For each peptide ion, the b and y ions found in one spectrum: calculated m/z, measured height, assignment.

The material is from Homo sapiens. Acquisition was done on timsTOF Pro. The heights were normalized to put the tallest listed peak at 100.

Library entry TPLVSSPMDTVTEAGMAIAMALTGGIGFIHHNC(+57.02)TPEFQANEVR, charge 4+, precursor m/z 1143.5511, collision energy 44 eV
411.2602; 89 "b4"
498.2922; 100 "b5"
585.3243; 40 "b6"
588.3100; 46 "y5"
1029.4921; 63 "b10"
1085.0183; 83 "y18++"
1113.5291; 75 "y19++"
1128.5605; 43 "b11"
1142.0398; 39 "y20++"
1192.5636; 53 "y21++"
1229.6083; 36 "b12"
1249.1057; 74 "y22++"
1284.6243; 40 "y23++"
1350.1445; 10 "y24++"
1350.6107; 25 "y11"
1358.6508; 24 "b13"
1385.6631; 21 "y25++"
1429.6879; 10 "b14"
1442.2051; 22 "y26++"
1464.6536; 11 "y12"
1477.7236; 24 "y27++"
1688.7870; 25 "b17"

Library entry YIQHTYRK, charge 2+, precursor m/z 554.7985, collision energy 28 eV
277.1547; 66 "b2"
303.2139; 24 "y2"
405.2133; 40 "b3"
466.2773; 21 "y3"
567.3250; 60 "y4"
643.3198; 21 "b5"
704.3839; 93 "y5"
832.4424; 100 "y6"
945.5265; 63 "y7"

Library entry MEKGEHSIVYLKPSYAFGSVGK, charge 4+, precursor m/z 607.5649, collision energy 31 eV
303.2027; 17 "y3"
333.1845; 63 "y7++"
356.6578; 64 "b6++"
400.1738; 40 "b7++"
447.2562; 21 "y5"
506.2500; 100 "b9++"
506.7585; 48 "y10++"
594.3246; 40 "y6"
627.3481; 30 "y12++"
665.3617; 37 "y7"
712.3083; 40 "b6"
758.4139; 32 "y14++"
799.3403; 52 "b7"
814.9560; 29 "y15++"
915.4570; 44 "y9"
991.5227; 32 "y18++"
1011.4928; 20 "b9"
1012.5098; 49 "y10"
1140.6047; 19 "y11"
1174.5562; 42 "b10"
1253.6888; 10 "y12"
1287.6401; 17 "b11"

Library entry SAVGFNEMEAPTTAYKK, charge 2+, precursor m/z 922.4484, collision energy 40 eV
438.2711; 76 "y3"
462.2347; 89 "b5"
509.3082; 52 "y4"
576.2776; 27 "b6"
610.3559; 26 "y5"
705.3203; 39 "b7"
711.4036; 24 "y6"
808.4564; 100 "y7"
836.3607; 51 "b8"
879.4935; 32 "y8"
965.4033; 39 "b9"
1008.5360; 91 "y9"
1036.4404; 72 "b10"
1139.5765; 39 "y10"
1268.6191; 22 "y11"
1382.6620; 30 "y12"
1529.7305; 39 "y13"
1569.6890; 12 "b15"
1586.7520; 43 "y14"